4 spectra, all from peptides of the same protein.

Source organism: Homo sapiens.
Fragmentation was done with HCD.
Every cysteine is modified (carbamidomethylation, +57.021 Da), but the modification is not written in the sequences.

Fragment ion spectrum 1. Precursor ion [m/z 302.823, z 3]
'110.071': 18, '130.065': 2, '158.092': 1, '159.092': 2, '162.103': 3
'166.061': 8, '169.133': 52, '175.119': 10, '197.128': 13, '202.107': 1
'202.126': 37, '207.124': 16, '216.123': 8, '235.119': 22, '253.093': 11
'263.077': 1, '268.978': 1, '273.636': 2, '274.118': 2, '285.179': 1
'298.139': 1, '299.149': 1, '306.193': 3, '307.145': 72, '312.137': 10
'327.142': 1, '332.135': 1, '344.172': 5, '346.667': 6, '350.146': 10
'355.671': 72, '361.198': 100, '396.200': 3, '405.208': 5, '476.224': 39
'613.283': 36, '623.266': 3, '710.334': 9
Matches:
  PVPHDWR: 0.99
Matched peaks:
mz,ion
175.119,y1 +R
361.198,y2 +W
476.224,y3 +D
613.283,y4 +H
307.145,y4 2+
710.334,y5 +P
355.671,y5 2+
405.208,y6 2+ +V
197.128,b2 +PV
216.123,b4 2+ +PH
273.636,b5 2+ +D
158.092,y1-NH3
344.172,y2-NH3
298.139,y4-H2O 2+
346.667,y5-H2O 2+
396.200,y6-H2O 2+
169.133,a2
207.124,int PH-CO
235.119,int PH
253.093,int HD
350.146,int PHD
110.071,imm. H
159.092,imm. W

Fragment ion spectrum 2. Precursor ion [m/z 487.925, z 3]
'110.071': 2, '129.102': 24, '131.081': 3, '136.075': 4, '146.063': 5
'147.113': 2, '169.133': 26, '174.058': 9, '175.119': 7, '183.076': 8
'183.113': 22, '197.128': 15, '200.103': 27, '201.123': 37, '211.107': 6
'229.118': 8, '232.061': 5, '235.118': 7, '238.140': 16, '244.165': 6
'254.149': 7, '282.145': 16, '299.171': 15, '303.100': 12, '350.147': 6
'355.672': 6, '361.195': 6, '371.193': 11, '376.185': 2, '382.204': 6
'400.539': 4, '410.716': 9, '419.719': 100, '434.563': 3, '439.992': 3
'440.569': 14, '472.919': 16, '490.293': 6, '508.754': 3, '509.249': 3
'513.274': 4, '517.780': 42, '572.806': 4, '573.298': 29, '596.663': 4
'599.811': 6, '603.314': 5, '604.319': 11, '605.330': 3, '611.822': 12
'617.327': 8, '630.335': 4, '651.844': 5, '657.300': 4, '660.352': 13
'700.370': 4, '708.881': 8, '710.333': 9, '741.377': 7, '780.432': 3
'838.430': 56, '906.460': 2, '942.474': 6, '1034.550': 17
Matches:
  EVAQPVPHDWRK: 0.99
Matched peaks:
mz,ion
147.113,y1 +K
604.319,y4 +DWR
741.377,y5 +H
371.193,y5 2+
838.430,y6 +P
419.719,y6 2+
1034.550,y8 +PV
517.780,y8 2+
617.327,y10 2+ +AQ
229.118,b2 +EV
129.102,y1-H2O
410.716,y6-H2O 2+
572.806,y9-H2O 2+
573.298,y9-NH3 2+
211.107,b2-H2O
282.145,b3-H2O
201.123,a2
169.133,int PV-CO
197.128,int PV
200.103,int AQ
235.118,int PH
299.171,int VAQ
350.147,int PHD
110.071,imm. H

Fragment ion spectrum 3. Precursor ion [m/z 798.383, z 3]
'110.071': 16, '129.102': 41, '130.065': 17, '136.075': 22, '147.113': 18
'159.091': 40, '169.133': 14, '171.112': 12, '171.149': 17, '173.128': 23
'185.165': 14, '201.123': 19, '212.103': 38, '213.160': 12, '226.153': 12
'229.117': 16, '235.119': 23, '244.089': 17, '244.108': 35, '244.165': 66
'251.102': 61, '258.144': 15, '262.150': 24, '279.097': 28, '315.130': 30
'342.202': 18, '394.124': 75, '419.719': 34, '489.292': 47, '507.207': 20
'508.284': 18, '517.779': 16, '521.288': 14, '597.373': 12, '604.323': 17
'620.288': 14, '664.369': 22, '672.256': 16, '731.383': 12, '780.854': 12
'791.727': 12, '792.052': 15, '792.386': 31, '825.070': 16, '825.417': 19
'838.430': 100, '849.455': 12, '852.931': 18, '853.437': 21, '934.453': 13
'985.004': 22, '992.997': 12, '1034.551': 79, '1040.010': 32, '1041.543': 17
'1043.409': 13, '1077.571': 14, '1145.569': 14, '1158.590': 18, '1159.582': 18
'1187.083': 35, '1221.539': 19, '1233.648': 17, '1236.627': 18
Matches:
  QDAPNYGWEVAQPVPHDWRK: 0.99
Matched peaks:
mz,ion
147.113,y1 +K
489.292,y3 +WR
604.323,y4 +D
838.430,y6 +PH
419.719,y6 2+
1034.551,y8 +PV
517.779,y8 2+
1233.648,y10 +AQ
731.383,y12 2+ +EV
852.931,y14 2+ +GW
1040.010,y17 2+ +PNY
244.089,b2 +QD
315.130,b3 +A
129.102,y1-H2O
672.256,b6-NH3
792.386,prec-H2O 3+
110.071,imm. H
136.075,imm. Y
159.091,imm. W
853.437,y14 2+ 13C

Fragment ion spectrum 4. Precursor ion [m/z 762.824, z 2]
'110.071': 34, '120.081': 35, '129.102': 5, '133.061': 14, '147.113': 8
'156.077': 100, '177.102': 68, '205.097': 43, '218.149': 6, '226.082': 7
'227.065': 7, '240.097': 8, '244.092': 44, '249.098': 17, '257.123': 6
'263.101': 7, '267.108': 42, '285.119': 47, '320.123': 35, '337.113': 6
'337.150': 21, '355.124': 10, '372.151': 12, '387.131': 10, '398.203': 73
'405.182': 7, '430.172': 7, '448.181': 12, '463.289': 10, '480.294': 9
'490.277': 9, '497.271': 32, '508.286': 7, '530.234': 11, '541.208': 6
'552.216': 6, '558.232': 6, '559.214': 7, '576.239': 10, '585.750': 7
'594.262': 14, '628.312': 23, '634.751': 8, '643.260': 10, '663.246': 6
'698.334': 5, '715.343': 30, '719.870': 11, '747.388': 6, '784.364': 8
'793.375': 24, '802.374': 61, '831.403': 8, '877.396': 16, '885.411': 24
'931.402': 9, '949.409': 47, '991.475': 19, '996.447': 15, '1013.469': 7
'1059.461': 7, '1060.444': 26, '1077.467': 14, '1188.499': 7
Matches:
  GFDQQM[+15.9949]SSMVIEH: 0.99
Matched peaks:
mz,ion
156.077,y1 +H
285.119,y2 +E
398.203,y3 +I
497.271,y4 +V
628.312,y5 +M
715.343,y6 +S
802.374,y7 +S
949.409,y8 +M[+15.9949]
1077.467,y9 +Q
205.097,b2 +GF
320.123,b3 +D
448.181,b4 +Q
576.239,b5 +Q
267.108,y2-H2O
784.364,y7-H2O
885.411,y8-CH4SO
931.402,y8-H2O
1013.469,y9-CH4SO
1059.461,y9-H2O
1060.444,y9-NH3
530.234,y9-H2O 2+
1188.499,y10-NH3
594.262,y10-H2O 2+
430.172,b4-H2O
558.232,b5-H2O
559.214,b5-NH3
177.102,a2
244.092,int DQ
257.123,int QQ
263.101,int FD
372.151,int DQQ
405.182,int SSMV
110.071,imm. H
120.081,imm. F

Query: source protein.
Thioredoxin reductase 2, mitochondrial (TXNRD2, Q9NNW7).

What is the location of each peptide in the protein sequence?
QDAPNYGWEVAQPVPHDWRK (108-127), EVAQPVPHDWRK (116-127), PVPHDWR (120-126), GFDQQMSSMVIEH (255-267).

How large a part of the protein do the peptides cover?
33 of 524 residues covered (6%).